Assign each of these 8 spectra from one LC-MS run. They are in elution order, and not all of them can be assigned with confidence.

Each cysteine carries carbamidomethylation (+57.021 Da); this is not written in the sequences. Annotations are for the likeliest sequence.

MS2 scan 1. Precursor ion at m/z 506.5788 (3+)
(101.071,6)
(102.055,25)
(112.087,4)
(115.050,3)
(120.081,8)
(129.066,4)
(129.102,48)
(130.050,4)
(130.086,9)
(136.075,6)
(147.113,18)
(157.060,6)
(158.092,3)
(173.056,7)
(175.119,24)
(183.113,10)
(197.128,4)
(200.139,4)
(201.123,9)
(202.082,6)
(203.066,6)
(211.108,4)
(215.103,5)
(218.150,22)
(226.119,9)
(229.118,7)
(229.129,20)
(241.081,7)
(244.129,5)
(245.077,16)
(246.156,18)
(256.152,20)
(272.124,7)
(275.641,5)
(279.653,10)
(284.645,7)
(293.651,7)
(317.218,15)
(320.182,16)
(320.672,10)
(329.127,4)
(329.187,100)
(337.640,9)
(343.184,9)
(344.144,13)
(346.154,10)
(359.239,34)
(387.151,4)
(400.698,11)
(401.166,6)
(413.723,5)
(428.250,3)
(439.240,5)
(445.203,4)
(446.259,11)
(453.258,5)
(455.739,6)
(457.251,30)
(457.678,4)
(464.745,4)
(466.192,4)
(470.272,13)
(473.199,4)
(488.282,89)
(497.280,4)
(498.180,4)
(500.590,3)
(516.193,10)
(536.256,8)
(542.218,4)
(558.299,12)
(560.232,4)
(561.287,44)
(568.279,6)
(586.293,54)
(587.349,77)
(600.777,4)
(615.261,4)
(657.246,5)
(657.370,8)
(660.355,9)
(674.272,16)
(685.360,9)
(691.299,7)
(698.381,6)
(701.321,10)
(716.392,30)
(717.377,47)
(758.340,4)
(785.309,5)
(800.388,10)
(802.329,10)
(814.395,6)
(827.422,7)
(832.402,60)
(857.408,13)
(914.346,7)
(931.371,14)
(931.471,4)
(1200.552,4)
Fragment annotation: 175.119 is y1+ +R; 246.156 is y2+ +A; 359.239 is y3+ +I; 488.282 is y4+ +E; 587.349 is y5+ +V; 716.392 is y6+ +E; 203.066 is b2+ +SN[+0.9840]; 560.232 is b6+; 674.272 is b7+ +N; 337.640 is b7++; 802.329 is b8+ +Q; 931.371 is b9+ +E; 466.192 is b9++; 158.092 is y1-NH3+; 229.129 is y2-NH3+; 470.272 is y4-H2O+; 698.381 is y6-H2O+; 827.422 is y7-NH3+; 413.723 is y7-H2O++; 542.218 is b6-H2O+; 657.246 is b7-NH3+; 329.127 is b7-NH3++; 785.309 is b8-NH3+; 914.346 is b9-NH3+; 457.678 is b9-NH3++; 101.071 is imm Q; 102.055 is imm E; 112.087 is imm R-NH3
Likeliest peptide: SN[+0.9840]KDGGNQEVEIAR - more likely than not; or SNKDGGN[+0.9840]QEVEIAR - less likely
The site of the modification is ambiguous.
Observed mass: 1516.715 Da

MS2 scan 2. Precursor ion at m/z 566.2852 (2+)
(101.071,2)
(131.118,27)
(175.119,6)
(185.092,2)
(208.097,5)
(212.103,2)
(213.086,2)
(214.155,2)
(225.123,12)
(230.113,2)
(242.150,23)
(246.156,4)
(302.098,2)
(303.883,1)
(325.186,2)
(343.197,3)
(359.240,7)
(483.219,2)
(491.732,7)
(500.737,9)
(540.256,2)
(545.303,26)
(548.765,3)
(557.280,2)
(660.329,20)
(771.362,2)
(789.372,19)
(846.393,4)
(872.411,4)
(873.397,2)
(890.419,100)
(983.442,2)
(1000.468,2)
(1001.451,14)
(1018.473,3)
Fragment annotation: 175.119 is y1+ +R; 246.156 is y2+ +A; 359.240 is y3+ +L; 545.303 is y5+ +GE; 660.329 is y6+ +N[+0.9840]; 789.372 is y7+ +E; 890.419 is y8+ +T; 1018.473 is y9+ +Q; 242.150 is b2+ +LQ; 343.197 is b3+ +T; 771.362 is y7-H2O+; 872.411 is y8-H2O+; 873.397 is y8-NH3+; 1000.468 is y9-H2O+; 1001.451 is y9-NH3+; 500.737 is y9-H2O++; 225.123 is b2-NH3+; 325.186 is b3-H2O+; 214.155 is a2+; 557.280 is parent-H2O++; 212.103 is int. QT-H2O; 230.113 is int. QT; 302.098 is int. EN[+0.9840]G; 101.071 is imm Q
Likeliest peptide: LQTEN[+0.9840]GELAR - almost certain
Formula: C46H78N14O19
Protein: Myosin-6 (MYH6, P13533)
Protein's organism: Homo sapiens
Observed mass: 1130.556 Da

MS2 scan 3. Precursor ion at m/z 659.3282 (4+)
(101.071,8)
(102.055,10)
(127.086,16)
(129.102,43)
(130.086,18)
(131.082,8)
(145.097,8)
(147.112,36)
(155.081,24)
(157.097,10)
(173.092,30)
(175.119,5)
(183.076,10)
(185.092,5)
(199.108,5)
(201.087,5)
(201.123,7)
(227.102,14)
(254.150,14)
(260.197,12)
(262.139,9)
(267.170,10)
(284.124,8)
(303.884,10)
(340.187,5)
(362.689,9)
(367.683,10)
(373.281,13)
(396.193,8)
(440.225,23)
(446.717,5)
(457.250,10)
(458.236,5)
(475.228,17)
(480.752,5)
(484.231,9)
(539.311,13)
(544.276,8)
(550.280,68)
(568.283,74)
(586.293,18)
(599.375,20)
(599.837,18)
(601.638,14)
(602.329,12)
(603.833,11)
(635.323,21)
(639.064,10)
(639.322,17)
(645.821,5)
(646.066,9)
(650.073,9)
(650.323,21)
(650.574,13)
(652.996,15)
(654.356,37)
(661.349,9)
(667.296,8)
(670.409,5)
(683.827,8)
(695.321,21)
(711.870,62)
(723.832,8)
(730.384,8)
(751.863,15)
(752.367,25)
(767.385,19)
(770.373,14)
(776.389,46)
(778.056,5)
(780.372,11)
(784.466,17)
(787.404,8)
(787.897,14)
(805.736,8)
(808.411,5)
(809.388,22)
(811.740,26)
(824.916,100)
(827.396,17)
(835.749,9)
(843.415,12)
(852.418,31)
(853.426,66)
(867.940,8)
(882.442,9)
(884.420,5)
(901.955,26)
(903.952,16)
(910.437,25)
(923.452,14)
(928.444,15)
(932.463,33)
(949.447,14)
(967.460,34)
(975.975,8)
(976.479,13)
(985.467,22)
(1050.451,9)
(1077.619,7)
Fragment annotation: 147.112 is y1+ +K; 260.197 is y2+ +L; 373.281 is y3+ +L; 599.375 is y5+ +PE; 670.409 is y6+ +A; 1077.619 is y10+; 539.311 is y10++; 603.833 is y11++ +E; 654.356 is y12++ +T; 711.870 is y13++ +D; 776.389 is y14++ +E; 824.916 is y15++ +P; 550.280 is y15+++; 853.426 is y16++ +G; 903.952 is y17++ +T; 932.463 is y18++ +G; 975.975 is y19++ +S; 778.056 is y22+++ +RQP; 811.740 is y23+++ +T; 201.087 is b2+ +EA; 458.236 is b4+ +TR; 586.293 is b5+ +Q; 770.373 is b7+ +PS; 827.396 is b8+ +G; 928.444 is b9+ +T; 985.467 is b10+ +G; 129.102 is y1-H2O+; 130.086 is y1-NH3+; 767.385 is y14-H2O++; 923.452 is y18-H2O++; 183.076 is b2-H2O+; 284.124 is b3-H2O+; 440.225 is b4-H2O+; 568.283 is b5-H2O+; 752.367 is b7-H2O+; 809.388 is b8-H2O+; 910.437 is b9-H2O+; 967.460 is b10-H2O+; 484.231 is b10-H2O++; 102.055 is a1+; 173.092 is a2+; 127.086 is int. GP-CO; 155.081 is int. GP; 157.097 is int. PS-CO; 185.092 is int. PS; 199.108 is int. PE-CO; 227.102 is int. PE; 340.187 is int. PEL; 457.250 is int. ATRQ; 101.071 is imm Q; 976.479 is y19++ 13C
Likeliest peptide: EATRQPSGTGPEDTEGGRHAPELLK isolated at M+1 - almost certain
Formula: C109H177N35O41
Protein: Microtubule-associated protein tau (MAPT, P10636)
Protein's organism: Homo sapiens
Observed mass: 2633.284 Da (M+1 peak)

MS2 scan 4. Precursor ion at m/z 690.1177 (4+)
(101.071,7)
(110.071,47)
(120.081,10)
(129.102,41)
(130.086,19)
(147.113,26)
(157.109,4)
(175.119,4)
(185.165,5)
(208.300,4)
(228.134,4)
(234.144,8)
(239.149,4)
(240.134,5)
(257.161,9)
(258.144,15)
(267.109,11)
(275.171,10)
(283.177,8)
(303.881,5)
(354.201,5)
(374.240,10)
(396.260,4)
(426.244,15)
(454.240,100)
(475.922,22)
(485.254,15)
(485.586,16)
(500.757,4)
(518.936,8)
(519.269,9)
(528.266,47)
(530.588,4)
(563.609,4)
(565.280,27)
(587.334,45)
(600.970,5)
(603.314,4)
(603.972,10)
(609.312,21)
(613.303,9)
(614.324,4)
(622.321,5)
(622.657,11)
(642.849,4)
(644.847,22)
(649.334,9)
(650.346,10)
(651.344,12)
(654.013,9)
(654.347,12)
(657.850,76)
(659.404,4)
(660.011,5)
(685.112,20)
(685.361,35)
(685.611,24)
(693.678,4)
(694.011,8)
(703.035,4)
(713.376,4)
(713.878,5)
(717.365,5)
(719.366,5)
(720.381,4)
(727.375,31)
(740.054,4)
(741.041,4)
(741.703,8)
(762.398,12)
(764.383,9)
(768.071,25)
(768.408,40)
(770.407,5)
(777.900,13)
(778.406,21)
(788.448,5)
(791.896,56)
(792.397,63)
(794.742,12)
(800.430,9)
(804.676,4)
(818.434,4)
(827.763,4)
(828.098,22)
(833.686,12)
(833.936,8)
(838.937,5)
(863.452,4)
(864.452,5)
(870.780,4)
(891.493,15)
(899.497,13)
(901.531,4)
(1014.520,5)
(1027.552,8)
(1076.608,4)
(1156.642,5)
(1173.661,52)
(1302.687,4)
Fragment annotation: 147.113 is y1+ +K; 275.171 is y2+ +Q; 374.240 is y3+ +V; 650.346 is y5+ +FE; 778.406 is y6+ +Q; 891.493 is y7+ +L; 1076.608 is y9+ +GK; 1173.661 is y10+ +P; 587.334 is y10++; 720.381 is y12++ +HE; 651.344 is y16+++; 768.071 is y19+++ +PRP; 454.240 is b4+; 354.201 is b6++ +PR; 609.312 is b10++; 727.375 is b12++ +VH; 485.254 is b12+++; 791.896 is b13++ +E; 528.266 is b13+++; 622.321 is b16+++ +PGK; 660.011 is b17+++ +L; 794.742 is b20+++ +QFE; 827.763 is b21+++ +V; 129.102 is y1-H2O+; 130.086 is y1-NH3+; 257.161 is y2-H2O+; 258.144 is y2-NH3+; 1156.642 is y10-NH3+; 642.849 is y11-H2O++; 426.244 is a4+; 685.112 is parent-H2O++++; 685.361 is parent-NH3++++; 228.134 is int. VQ; 267.109 is int. HE; 283.177 is int. PGK; 396.260 is int. PGKL; 764.383 is int. PRPEFH; 101.071 is imm Q; 110.071 is imm H; 120.081 is imm F; 485.586 is b12+++ 13C; 622.657 is b16+++ 13C; 685.611 is parent-NH3++++ 13C; 768.408 is y19+++ 13C; 792.397 is b13++ 13C; 828.098 is b21+++ 13C
Likeliest peptide: RAPEPRPEFHVHEPGKLQFEVQK isolated at M+2 - almost certain
Formula: C125H191N37O34
Protein: Titin (TTN, Q8WZ42)
Protein's organism: Homo sapiens
Observed mass: 2756.442 Da (M+2 peak)

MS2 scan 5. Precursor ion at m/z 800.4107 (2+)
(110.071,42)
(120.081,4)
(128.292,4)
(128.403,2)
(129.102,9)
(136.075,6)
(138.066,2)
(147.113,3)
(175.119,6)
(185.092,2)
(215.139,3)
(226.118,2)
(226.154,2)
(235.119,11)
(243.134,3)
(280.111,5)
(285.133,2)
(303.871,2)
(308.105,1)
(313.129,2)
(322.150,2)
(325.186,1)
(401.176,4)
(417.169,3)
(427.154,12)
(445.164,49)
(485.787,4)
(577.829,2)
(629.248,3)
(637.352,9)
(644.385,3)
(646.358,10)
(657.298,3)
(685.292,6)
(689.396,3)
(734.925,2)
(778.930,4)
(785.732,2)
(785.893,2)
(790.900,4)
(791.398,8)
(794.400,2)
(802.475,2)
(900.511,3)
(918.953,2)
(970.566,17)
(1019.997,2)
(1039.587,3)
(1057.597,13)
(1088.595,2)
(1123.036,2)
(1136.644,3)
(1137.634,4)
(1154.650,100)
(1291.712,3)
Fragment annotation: 175.119 is y1+ +R; 689.396 is y6+; 802.475 is y7+ +L; 970.566 is y9+ +PA; 485.787 is y9++; 1057.597 is y10+ +S; 1154.650 is y11+ +P; 577.829 is y11++; 1291.712 is y12+ +H; 646.358 is y12++; 308.105 is b2+ +CF; 445.164 is b3+ +H; 629.248 is b5+ +PS; 1039.587 is y10-H2O+; 1136.644 is y11-H2O+; 1137.634 is y11-NH3+; 637.352 is y12-H2O++; 427.154 is b3-H2O+; 280.111 is a2+; 417.169 is a3+; 790.900 is parent-H2O++; 791.398 is parent-NH3++; 185.092 is int. PS; 235.119 is int. HP; 285.133 is int. FH; 322.150 is int. HPS; 110.071 is imm H; 120.081 is imm F
Likeliest peptide: CFHPSPALSSLINR isolated at M+1 - almost certain
Formula: C70H111N21O20S
Protein: Muscular LMNA-interacting protein (MLIP, Q5VWP3)
Protein's organism: Homo sapiens
Observed mass: 1598.807 Da (M+1 peak)

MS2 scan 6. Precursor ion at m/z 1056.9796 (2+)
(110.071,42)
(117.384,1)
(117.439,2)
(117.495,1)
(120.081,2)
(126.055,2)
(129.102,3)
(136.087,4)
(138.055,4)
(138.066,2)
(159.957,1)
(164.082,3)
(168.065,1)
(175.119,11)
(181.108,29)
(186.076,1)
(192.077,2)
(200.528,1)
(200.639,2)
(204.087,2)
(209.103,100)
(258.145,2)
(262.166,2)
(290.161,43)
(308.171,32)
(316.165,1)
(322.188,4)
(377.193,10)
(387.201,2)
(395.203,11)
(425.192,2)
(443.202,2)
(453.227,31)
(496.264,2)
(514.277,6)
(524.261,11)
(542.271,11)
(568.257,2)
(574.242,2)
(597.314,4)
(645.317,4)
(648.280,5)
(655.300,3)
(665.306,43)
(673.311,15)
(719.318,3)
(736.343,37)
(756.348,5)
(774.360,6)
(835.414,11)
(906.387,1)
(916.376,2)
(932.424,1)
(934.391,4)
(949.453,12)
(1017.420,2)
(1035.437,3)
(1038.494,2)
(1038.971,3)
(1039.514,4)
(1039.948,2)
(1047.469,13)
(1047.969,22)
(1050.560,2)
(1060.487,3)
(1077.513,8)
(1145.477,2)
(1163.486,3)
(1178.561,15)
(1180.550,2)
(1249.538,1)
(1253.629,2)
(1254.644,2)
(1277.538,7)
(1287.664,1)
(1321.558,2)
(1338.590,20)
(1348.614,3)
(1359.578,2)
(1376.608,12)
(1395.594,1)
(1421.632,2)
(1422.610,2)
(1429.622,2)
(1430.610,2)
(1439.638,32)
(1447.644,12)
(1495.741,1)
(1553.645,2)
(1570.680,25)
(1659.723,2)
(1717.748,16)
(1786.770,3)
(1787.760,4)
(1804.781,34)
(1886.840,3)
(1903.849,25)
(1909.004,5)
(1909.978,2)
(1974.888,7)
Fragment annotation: 175.119 is y1+ +R; 322.188 is y2+ +F; 453.227 is y3+ +M; 568.257 is y4+ +D; 665.306 is y5+ +P; 736.343 is y6+ +A; 835.414 is y7+ +V; 949.453 is y8+ +N; 1077.513 is y9+ +Q; 1178.561 is y10+ +T; 1338.590 is y11+ +C; 1439.638 is y12+ +T; 1570.680 is y13+ +M; 1717.748 is y14+ +F; 1804.781 is y15+ +S; 1903.849 is y16+ +V; 1974.888 is y17+ +A; 209.103 is b2+ +HA; 308.171 is b3+ +V; 395.203 is b4+ +S; 542.271 is b5+ +F; 673.311 is b6+ +M; 774.360 is b7+ +T; 934.391 is b8+ +C; 1035.437 is b9+ +T; 1163.486 is b10+ +Q; 1277.538 is b11+ +N; 1376.608 is b12+ +V; 1447.644 is b13+ +A; 1659.723 is b15+ +PD; 648.280 is y5-NH3+; 719.318 is y6-NH3+; 932.424 is y8-NH3+; 1060.487 is y9-NH3+; 1321.558 is y11-NH3+; 1421.632 is y12-H2O+; 1422.610 is y12-NH3+; 1553.645 is y13-NH3+; 1786.770 is y15-H2O+; 1787.760 is y15-NH3+; 290.161 is b3-H2O+; 377.193 is b4-H2O+; 524.261 is b5-H2O+; 655.300 is b6-H2O+; 756.348 is b7-H2O+; 916.376 is b8-H2O+; 1017.420 is b9-H2O+; 1145.477 is b10-H2O+; 1359.578 is b12-NH3+; 1429.622 is b13-H2O+; 1430.610 is b13-NH3+; 181.108 is a2+; 514.277 is a5+; 645.317 is a6+; 1249.538 is a11+; 1348.614 is a12+; 1047.469 is parent-H2O++; 1047.969 is parent-NH3++; 258.145 is int. AVS; 110.071 is imm H; 120.081 is imm F
Likeliest peptide: HAVSFMTCTQNVAPDMFR isolated at M+1 - almost certain
Formula: C90H138N26O27S3
Protein: Peptidyl-glycine alpha-amidating monooxygenase (PAM, P19021)
Protein's organism: Homo sapiens
Observed mass: 2111.945 Da (M+1 peak)

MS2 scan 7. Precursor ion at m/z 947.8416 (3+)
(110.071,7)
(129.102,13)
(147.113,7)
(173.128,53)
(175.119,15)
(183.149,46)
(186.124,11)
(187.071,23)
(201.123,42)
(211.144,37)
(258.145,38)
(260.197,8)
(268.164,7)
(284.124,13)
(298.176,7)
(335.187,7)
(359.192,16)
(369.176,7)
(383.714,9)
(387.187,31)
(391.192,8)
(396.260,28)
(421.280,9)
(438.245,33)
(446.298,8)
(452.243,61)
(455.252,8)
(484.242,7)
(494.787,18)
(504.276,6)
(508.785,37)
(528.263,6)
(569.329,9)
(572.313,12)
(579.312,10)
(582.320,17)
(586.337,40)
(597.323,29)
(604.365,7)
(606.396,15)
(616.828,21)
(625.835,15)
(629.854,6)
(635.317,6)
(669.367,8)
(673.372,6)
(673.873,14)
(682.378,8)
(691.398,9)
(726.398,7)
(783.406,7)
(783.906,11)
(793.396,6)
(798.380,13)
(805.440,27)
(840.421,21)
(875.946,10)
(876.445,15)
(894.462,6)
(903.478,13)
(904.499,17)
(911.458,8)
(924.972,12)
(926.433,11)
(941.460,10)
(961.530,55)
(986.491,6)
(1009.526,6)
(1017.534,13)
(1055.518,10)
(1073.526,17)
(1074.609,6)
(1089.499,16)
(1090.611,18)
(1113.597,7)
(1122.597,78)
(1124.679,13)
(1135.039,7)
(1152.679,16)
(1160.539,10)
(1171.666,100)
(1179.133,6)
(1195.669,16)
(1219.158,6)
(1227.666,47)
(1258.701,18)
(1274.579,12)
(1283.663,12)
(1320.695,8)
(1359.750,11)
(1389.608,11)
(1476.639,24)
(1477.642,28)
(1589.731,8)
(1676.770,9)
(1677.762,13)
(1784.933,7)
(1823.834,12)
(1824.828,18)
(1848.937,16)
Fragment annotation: 147.113 is y1+ +K; 260.197 is y2+ +I; 446.298 is y4+ +SV; 604.365 is y6+ +SA; 691.398 is y7+ +S; 805.440 is y8+ +N; 961.530 is y10+ +GV; 1074.609 is y11+ +L; 1171.666 is y12+ +P; 586.337 is y12++; 1258.701 is y13+ +S; 629.854 is y13++; 1359.750 is y14+ +T; 876.445 is y18++; 1848.937 is y19+ +P; 924.972 is y19++; 1017.534 is y21++ +GK; 1122.597 is y23++ +PI; 1179.133 is y24++ +L; 1227.666 is y25++ +P; 1320.695 is y27++ +GE; 201.123 is b2+ +SL; 258.145 is b3+ +G; 387.187 is b4+ +E; 484.242 is b5+ +P; 597.323 is b6+ +L; 129.102 is y1-H2O+; 1784.933 is y19-CH4SO+; 1113.597 is y23-H2O++; 1195.669 is y25-CH4SO++; 1219.158 is y25-NH3++; 1283.663 is y26-NH3++; 369.176 is b4-H2O+; 579.312 is b6-H2O+; 1009.526 is b21-H2O++; 173.128 is a2+; 359.192 is a4+; 569.329 is a6+; 183.149 is int. PL-CO; 186.124 is int. GK; 187.071 is int. GE; 211.144 is int. PL; 268.164 is int. PIG; 284.124 is int. GEP; 298.176 is int. SPL; 396.260 is int. PIGK; 421.280 is int. PLPI; 606.396 is int. PLPIGK
Likeliest peptide: SLGEPLPIGKPASSM[+15.9949]TSPLGVNSSASVIK isolated at M+1 - almost certain
Formula: C123H210N32O42S
Protein: Nascent polypeptide-associated complex subunit alpha, muscle-specific form (NACA, E9PAV3)
Protein's organism: Homo sapiens
Observed mass: 2840.503 Da (M+1 peak)

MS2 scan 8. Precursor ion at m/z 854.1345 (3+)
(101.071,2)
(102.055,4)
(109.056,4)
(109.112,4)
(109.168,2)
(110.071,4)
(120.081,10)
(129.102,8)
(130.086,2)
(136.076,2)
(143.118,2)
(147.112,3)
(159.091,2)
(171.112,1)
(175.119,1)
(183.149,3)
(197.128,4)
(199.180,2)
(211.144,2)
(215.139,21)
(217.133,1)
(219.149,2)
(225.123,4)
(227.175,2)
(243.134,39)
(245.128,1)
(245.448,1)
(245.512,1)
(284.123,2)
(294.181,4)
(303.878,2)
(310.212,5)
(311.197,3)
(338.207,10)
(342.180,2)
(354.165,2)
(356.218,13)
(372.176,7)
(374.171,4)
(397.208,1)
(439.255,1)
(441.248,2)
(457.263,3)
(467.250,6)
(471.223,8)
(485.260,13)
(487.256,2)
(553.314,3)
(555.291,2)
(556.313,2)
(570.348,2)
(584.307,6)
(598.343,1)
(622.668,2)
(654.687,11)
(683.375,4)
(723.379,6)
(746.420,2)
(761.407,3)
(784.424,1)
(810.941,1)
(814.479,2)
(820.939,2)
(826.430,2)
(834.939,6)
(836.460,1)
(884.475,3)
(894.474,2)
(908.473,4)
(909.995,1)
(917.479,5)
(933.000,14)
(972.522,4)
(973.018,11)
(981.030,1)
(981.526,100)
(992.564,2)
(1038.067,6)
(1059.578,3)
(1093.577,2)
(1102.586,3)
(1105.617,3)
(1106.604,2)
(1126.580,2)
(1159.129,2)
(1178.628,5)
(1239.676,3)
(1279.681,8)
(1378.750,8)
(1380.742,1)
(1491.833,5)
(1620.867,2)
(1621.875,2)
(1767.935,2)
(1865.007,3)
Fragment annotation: 147.112 is y1+ +K; 294.181 is y2+ +F; 441.248 is y3+ +F; 555.291 is y4+ +N; 723.379 is y6+ +PA; 836.460 is y7+ +L; 992.564 is y8+ +R; 1178.628 is y10+ +GE; 1279.681 is y11+ +T; 1378.750 is y12+ +V; 1491.833 is y13+ +I; 746.420 is y13++; 1620.867 is y14+ +E; 810.941 is y14++; 1767.935 is y15+ +F; 884.475 is y15++; 1865.007 is y16+ +P; 933.000 is y16++; 981.526 is y17++ +P; 1038.067 is y18++ +L; 1102.586 is y19++ +E; 1159.129 is y20++ +I; 243.134 is b2+ +EL; 356.218 is b3+ +I; 485.260 is b4+ +E; 598.343 is b5+ +L; 129.102 is y1-H2O+; 130.086 is y1-NH3+; 972.522 is y17-H2O++; 973.018 is y17-NH3++; 1093.577 is y19-H2O++; 225.123 is b2-H2O+; 338.207 is b3-H2O+; 467.250 is b4-H2O+; 909.995 is b16-H2O++; 102.055 is a1+; 215.139 is a2+; 457.263 is a4+; 570.348 is a5+; 183.149 is int. LP-CO; 199.180 is int. LI-CO; 211.144 is int. LP; 217.133 is int. PF-CO; 227.175 is int. LI; 245.128 is int. PF; 342.180 is int. PPF; 374.171 is int. PFE; 471.223 is int. PPFE; 487.256 is int. PFEI; 584.307 is int. PPFEI; 683.375 is int. PPFEIV; 120.081 is imm F; 1621.875 is y14+ 13C
Likeliest peptide: ELIELPPFEIVTGERLPANFFK isolated at M+1 - almost certain
Formula: C122H187N27O33
Protein: C->U-editing enzyme APOBEC-2 (APOBEC2, Q9Y235)
Protein's organism: Homo sapiens
Observed mass: 2559.382 Da (M+1 peak)

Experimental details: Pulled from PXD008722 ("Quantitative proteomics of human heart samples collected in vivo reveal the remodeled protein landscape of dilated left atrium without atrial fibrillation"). The sample was sourced from Homo sapiens. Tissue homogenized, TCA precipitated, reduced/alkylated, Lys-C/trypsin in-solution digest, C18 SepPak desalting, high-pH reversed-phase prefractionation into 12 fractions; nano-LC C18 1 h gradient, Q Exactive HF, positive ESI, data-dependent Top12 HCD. Experimental condition: material: right atrium biopsy; clinical group: mitral valve regurgitation; fraction: 5. Peptides were generated by digestion with trypsin. MS2 fragmentation method: HCD.